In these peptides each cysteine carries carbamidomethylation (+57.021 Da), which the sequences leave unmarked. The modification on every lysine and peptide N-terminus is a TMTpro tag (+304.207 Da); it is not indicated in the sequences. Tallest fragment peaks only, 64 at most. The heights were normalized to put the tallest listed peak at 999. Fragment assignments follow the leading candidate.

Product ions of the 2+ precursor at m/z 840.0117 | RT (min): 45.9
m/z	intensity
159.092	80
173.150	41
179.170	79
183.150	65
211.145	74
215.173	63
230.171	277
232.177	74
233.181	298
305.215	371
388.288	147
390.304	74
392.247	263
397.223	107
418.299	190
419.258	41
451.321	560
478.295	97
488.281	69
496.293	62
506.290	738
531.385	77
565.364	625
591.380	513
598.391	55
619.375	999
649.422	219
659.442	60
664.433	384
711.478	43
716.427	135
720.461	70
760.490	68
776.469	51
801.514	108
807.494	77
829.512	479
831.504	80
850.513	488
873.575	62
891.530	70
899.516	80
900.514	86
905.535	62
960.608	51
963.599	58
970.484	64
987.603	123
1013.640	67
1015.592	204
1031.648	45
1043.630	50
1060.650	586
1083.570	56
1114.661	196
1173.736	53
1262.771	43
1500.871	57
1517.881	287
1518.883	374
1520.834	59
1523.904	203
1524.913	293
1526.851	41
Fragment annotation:
451.32: y1
565.36: y2
664.43: y3
850.51: y4
963.60: y5
1060.65: y6
1173.74: y7
392.25: b1
506.29: b2
619.38: b3
716.43: b4
829.51: b5
1015.59: b6
1114.66: b7
1043.63: y6-NH3
488.28: b2-H2O
478.30: a2
591.38: a3
801.51: a5
987.60: a6
831.50: p-NH3²⁺
183.15: internal LP-CO
211.15: internal LP
397.22: internal PIW
496.29: internal PIWV
159.09: Imm-W
305.22: whole tag
Candidate: SNLPIWVNK
Confidence: very high, 99%
Mods: only the fixed ones | Molecular formula: C66[13C]14H129N15[15N]4O19 | Mass error: +1.5 ppm | Backbone bonds with an ion: 8 of 8 | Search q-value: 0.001 | From protein: Cytoplasmic dynein 1 heavy chain 1 (DYNC1H1, Q14204) | Position in protein: 894-902 | Observed mass: 1678.009 Da | Specificity: one end was not made by the enzyme | Order taken from the database: none

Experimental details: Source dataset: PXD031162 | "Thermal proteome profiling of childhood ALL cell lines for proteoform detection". Taxon: Homo sapiens. Conditions of this sample: material: cells; health: childhood B cell precursor acute lymphoblastic leukemia; extract: soluble protein after heat treatment; fraction: 57. Proteins were subjected to digestion with trypsin. Acquisition details: instrument Q Exactive HF, fragmentation HCD.